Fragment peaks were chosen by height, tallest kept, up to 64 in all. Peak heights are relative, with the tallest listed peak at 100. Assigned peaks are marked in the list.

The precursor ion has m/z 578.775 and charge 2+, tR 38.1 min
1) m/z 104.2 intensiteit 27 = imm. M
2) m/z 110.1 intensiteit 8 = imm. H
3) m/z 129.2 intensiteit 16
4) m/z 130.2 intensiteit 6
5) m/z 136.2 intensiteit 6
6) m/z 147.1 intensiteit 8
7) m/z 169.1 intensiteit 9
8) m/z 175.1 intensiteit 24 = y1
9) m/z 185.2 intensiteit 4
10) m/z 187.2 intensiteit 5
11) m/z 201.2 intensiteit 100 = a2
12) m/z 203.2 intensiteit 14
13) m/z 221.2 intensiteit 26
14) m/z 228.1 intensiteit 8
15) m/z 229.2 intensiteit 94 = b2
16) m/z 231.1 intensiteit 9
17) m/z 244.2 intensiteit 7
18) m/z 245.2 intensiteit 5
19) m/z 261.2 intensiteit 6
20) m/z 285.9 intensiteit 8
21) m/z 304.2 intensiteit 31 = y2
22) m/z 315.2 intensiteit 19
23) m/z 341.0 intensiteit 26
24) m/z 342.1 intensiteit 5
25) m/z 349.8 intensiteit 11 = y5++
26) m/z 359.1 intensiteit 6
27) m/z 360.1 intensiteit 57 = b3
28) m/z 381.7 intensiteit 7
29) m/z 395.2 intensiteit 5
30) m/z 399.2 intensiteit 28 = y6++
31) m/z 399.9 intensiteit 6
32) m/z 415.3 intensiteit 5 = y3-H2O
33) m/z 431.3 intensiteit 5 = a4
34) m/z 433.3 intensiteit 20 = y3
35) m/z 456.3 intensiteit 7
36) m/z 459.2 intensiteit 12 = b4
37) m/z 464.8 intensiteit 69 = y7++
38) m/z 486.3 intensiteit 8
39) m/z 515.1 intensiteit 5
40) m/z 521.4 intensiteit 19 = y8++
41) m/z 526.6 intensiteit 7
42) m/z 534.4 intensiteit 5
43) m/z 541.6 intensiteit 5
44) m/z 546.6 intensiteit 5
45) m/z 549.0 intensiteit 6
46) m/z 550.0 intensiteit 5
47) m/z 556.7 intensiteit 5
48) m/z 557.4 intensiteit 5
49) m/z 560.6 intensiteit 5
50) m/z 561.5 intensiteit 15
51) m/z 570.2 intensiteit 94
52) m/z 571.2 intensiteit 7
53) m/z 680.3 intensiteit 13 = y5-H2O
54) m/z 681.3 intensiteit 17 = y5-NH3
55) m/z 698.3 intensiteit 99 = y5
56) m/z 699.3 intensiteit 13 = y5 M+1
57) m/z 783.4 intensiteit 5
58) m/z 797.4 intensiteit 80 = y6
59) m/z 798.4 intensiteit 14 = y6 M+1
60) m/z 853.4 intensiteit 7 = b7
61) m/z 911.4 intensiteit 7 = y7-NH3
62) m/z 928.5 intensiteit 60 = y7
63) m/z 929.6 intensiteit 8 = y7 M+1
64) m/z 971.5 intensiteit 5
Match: DLMVQHEER 0.99
Modified residues: none; Formula: C47H77N15O17S; Theoretical neutral mass: 1155.5343 Da; Share of listed intensity explained: 67%; Backbone bonds with an ion: 7 of 8; Stretches of unproven order: Q5-H6

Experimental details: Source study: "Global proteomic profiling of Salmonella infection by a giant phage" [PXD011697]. Sample origin: Salmonella phage SPN3US. The sample: material: cells; medium: M9CA medium with glucose. enzyme=trypsin. Mass spectrometer used: Orbitrap Fusion Lumos. Low-resolution MS/MS; allow 0.5 m/z on fragment masses.